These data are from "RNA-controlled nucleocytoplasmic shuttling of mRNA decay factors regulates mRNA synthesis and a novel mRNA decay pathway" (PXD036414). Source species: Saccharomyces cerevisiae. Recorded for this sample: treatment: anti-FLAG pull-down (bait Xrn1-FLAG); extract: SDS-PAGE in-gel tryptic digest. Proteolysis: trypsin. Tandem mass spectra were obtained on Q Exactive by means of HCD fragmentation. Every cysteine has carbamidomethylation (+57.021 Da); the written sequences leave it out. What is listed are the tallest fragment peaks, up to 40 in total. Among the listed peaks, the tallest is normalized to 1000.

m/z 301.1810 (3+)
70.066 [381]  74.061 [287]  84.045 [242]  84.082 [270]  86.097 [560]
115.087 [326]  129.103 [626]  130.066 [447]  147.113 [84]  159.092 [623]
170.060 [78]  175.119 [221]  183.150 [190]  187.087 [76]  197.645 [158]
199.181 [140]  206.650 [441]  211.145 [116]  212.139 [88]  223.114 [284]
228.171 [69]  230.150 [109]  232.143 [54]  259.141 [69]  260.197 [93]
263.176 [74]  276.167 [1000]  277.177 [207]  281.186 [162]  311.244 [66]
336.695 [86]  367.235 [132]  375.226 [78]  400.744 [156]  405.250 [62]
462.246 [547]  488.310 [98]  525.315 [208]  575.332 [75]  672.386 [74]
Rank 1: TKPLWTR (99%)
PTMs: none
Elemental formula: C42H68N12O10
Precursor mass error: +3.4 ppm
Matched intensity: 57%
Backbone bonds with an ion: 6 of 6
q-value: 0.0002
Neutral mass: 900.521 Da
Residues whose order the peaks leave open: none
Peak assignments: immonium P at 70.066, a1 at 74.061, immonium K-NH3 at 84.082, immonium L/I at 86.097, immonium W at 159.092, y1 at 175.119, int PL-CO at 183.150, int PL at 211.145, b2-H2O at 212.139, y3-NH3++ at 223.114, b2 at 230.150, y2-NH3 at 259.141, y2 at 276.167, y5++ at 336.695, y6++ at 400.744, y3 at 462.246, y4 at 575.332, y5 at 672.386